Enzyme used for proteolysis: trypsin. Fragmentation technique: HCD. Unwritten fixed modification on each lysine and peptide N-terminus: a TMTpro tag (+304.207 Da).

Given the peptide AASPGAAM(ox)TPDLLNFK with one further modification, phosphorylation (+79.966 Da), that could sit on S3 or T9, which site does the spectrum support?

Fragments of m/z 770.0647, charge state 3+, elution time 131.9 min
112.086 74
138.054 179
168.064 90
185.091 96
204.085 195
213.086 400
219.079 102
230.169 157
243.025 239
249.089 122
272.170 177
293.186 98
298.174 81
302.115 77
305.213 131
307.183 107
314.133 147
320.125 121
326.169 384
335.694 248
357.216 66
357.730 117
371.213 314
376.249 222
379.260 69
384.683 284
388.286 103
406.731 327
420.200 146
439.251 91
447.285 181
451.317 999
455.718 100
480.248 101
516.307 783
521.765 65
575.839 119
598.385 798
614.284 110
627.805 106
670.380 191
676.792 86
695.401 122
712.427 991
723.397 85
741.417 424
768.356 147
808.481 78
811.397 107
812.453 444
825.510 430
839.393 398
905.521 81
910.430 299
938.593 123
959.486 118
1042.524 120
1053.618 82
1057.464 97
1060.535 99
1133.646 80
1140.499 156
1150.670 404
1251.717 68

The modification is located at S3, i.e. AAS(ph)PGAAM(ox)TPDLLNFK. What is seen for b_5 at 768.356, b_6 at 839.393 and b_7 at 910.430 fits S3 and does not fit T9.

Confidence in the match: confident
Labelled peaks: {"internal PD-CO": 185.091, "internal PD": 213.086, "internal AM(ox)": 219.079, "internal M(ox)T": 249.089, "internal AM(ox)T-H2O": 302.115, "intact tag": 305.213, "internal TPD": 314.133, "internal AM(ox)T": 320.125, "internal PDL": 326.169, "b_1": 376.249, "internal PDLL": 439.251, "b_2": 447.285, "y_1": 451.317, "b_3-H3PO4": 516.307, "y_7²⁺": 575.839, "y_2": 598.385, "b_3": 614.284, "b_5-H3PO4": 670.380, "y_3-NH3": 695.401, "y_3": 712.427, "b_6-H3PO4": 741.417, "b_5": 768.356, "y_4-NH3": 808.481, "a_6": 811.397, "b_7-H3PO4": 812.453, "y_4": 825.510, "b_6": 839.393, "b_7": 910.430, "y_5": 938.593, "b_8-H3PO4": 959.486, "y_6": 1053.618, "b_8": 1057.464, "b_9-H3PO4": 1060.535, "y_7-NH3": 1133.646, "b_9-H2O": 1140.499, "y_7": 1150.670, "y_8": 1251.717}